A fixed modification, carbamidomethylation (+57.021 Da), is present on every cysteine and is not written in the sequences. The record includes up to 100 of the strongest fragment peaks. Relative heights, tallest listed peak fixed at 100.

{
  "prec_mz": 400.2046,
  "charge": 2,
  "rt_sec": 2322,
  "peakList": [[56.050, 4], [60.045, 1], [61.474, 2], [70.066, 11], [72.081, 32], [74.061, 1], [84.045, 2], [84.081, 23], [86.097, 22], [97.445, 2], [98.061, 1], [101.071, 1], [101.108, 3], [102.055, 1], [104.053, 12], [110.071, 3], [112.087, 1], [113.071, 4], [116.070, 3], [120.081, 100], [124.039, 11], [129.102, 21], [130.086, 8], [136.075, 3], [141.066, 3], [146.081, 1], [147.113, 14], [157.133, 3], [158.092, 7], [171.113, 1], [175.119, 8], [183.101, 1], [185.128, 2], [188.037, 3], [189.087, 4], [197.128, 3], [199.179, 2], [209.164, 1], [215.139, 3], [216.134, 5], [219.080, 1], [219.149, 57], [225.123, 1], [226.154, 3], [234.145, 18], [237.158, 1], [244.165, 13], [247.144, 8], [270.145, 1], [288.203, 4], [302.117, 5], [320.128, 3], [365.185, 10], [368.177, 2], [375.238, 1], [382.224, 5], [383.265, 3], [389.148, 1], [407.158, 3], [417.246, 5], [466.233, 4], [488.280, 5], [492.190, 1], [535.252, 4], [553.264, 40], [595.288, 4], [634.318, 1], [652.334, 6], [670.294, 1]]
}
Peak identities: 147.113 (y1); 234.145 (y2); 365.185 (y3); 466.233 (y4); 553.264 (y5); 652.334 (y6); 247.144 (b2); 129.102 (y1-18); 130.086 (y1-17); 216.134 (y2-18); 535.252 (y5-18); 634.318 (y6-18); 219.149 (a2); 189.087 (internal ST); 219.080 (internal MS); 302.117 (internal STM-18); 320.128 (internal STM); 407.158 (internal STMS); 60.045 (imm. S); 72.081 (imm. V); 74.061 (imm. T); 84.081 (imm. K-17); 101.108 (imm. K); 104.053 (imm. M); 120.081 (imm. F)
Sequence: FVSTMSK (prob. 99%)
Formula: C35H58N8O11S | Mass error: +0.1 ppm | Backbone bonds with an ion: 6 of 6 | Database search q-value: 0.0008 | Protein's organism: Mus musculus | Neutral mass: 798.395 Da

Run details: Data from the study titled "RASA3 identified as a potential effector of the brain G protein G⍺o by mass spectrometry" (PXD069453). The sample analysed here came from Mus musculus. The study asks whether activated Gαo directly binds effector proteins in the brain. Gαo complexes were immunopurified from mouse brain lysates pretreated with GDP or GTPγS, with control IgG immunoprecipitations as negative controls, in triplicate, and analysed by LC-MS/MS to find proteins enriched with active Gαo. Sample conditions: material: whole brain lysate immunoprecipitate; treatment: control IgG IP; extract: gel plug in-gel tryptic digest. Peptides were produced with trypsin as the protease. The measurements used Q Exactive Plus as the mass spectrometer and HCD for fragmentation.